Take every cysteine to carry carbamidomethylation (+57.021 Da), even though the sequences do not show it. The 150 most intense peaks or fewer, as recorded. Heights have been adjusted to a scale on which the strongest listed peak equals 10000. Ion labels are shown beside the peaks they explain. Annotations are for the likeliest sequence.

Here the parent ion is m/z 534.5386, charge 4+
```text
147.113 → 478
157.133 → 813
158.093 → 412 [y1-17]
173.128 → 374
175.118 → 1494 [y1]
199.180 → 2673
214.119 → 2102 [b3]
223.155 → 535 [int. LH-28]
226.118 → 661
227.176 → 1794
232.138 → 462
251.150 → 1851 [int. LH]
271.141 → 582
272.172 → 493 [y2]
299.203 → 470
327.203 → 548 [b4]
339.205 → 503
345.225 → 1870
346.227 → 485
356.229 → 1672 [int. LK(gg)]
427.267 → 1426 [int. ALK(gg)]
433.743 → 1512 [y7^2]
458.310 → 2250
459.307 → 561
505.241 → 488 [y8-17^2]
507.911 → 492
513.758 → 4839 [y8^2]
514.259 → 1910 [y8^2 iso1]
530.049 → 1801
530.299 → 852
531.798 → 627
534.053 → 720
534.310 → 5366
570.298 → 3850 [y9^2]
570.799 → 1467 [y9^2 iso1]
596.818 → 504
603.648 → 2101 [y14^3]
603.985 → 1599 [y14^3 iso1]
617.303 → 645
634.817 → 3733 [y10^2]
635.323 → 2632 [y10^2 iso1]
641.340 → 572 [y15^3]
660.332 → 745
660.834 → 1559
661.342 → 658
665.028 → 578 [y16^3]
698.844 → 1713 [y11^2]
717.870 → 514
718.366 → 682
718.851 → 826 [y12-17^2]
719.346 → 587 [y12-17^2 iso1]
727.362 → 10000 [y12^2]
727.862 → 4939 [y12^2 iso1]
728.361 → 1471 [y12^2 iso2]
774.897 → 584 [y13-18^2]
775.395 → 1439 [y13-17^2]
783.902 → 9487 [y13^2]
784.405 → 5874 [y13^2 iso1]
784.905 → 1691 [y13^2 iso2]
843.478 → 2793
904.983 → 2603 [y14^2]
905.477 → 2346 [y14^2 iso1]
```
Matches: {"AAALK(gg)LGQELCGMLHRPR": "99%"}
Formula: C90H155N31O25S2 | Monoisotopic mass: 2134.1252 Da | Error: +0.1 ppm | Explained intensity: 71% | Cleavages seen: 12 of 17 | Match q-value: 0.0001 | From protein: Protein flightless-1 homolog (Flii, Q9JJ28) | Location: 798-815 | Protein's organism: Mus musculus | Measured neutral mass: 2134.125 Da | Residues whose order the peaks leave open: G12-R16

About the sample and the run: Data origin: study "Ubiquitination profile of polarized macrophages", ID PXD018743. The sample comes from Mus musculus. Experimental condition: material: macrophages; treatment: interleukin-4; extract: K-ε-GG ubiquitin remnant peptide enrichment. The proteins underwent trypsin digestion. Measured on Q Exactive (HCD).